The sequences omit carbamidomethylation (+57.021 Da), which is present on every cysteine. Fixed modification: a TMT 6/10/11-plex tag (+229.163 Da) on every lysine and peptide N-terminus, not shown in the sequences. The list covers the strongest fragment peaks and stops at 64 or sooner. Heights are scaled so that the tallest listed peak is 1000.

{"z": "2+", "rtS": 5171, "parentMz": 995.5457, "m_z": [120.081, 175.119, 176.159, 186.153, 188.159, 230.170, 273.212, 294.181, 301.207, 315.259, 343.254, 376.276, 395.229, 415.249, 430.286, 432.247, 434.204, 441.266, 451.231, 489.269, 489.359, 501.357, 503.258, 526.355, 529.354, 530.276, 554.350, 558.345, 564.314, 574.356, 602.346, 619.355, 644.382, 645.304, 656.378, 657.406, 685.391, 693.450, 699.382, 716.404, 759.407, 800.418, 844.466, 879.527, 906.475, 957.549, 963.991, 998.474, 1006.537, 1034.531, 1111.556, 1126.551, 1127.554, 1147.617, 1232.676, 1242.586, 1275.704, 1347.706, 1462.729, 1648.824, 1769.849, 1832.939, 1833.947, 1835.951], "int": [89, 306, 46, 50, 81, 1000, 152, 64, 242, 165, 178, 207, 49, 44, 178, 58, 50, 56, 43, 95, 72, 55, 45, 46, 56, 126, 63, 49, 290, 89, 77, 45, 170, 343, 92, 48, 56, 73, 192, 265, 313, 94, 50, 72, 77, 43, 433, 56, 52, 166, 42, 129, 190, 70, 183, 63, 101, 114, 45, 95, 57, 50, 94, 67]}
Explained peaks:
120.081: immonium F
230.170: whole tag
376.276: y1
415.249: b2
489.359: y2
530.276: b3
645.304: b4
693.450: y4
879.527: y5
998.474: b9
1111.556: b10
Plausible peptides: {"GQDDAPAGGIWGFIK": "90%"}
Mods: only the fixed ones
Elemental formula: C86[13C]8H142N20[15N]2O25
Theoretical neutral mass: 1989.0726 Da
Precursor mass error: +2.2 ppm
Bond coverage: 8 of 14
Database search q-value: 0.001
Measured neutral mass: 1989.077 Da

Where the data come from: Organisms in this study: Homo sapiens and Mus musculus. The sample: method: TMT isobaric labelling, high pH reversed-phase fractionation, nanoLC-MS/MS DDA; fraction: fraction 3. The digestion used trypsin. Acquired with HCD fragmentation.